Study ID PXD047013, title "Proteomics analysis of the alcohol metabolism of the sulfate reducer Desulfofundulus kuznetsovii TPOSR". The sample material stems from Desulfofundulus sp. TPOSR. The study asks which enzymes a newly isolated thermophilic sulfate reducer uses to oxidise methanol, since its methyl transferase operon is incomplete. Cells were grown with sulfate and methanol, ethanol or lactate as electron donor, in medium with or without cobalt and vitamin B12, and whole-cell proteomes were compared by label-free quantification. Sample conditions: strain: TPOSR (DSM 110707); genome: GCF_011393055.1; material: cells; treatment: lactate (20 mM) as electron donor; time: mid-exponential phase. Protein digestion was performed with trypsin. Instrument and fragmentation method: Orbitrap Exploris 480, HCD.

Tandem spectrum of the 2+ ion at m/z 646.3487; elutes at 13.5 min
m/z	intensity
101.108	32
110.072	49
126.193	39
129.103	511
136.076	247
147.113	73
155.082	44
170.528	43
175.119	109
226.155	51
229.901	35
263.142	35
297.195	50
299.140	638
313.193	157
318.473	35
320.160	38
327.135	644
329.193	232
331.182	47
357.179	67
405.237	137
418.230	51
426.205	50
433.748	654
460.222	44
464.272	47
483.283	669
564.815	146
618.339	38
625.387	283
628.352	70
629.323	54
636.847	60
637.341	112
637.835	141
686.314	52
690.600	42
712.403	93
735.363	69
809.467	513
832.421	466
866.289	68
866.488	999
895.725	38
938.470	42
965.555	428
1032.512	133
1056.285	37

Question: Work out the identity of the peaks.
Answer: imm. K = 101.11, imm. Y = 136.08, int(GP) = 155.08, y1 = 175.12, int(KP) = 226.16, int(YV) = 263.14, int(PAK) = 297.20, a2 = 299.14, y6^2 = 313.19, int(YVG) = 320.16, b2 = 327.14, y3 = 329.19, y8^2 = 405.24, b3 = 426.21, y9^2 = 433.75, y10^2 = 483.28, y11^2 = 564.82, y6 = 625.39, parent-18^2 = 637.34, parent-17^2 = 637.84, y8 = 809.47, y9 = 866.49, y10 = 965.56

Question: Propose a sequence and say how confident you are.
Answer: YYVGPSPAKPGR
Chance of being right: 0.99

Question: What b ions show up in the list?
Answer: b2 and b3.

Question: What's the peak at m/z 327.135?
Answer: m/z 327.135: b2, the first 2 residues (YY), charge 1+.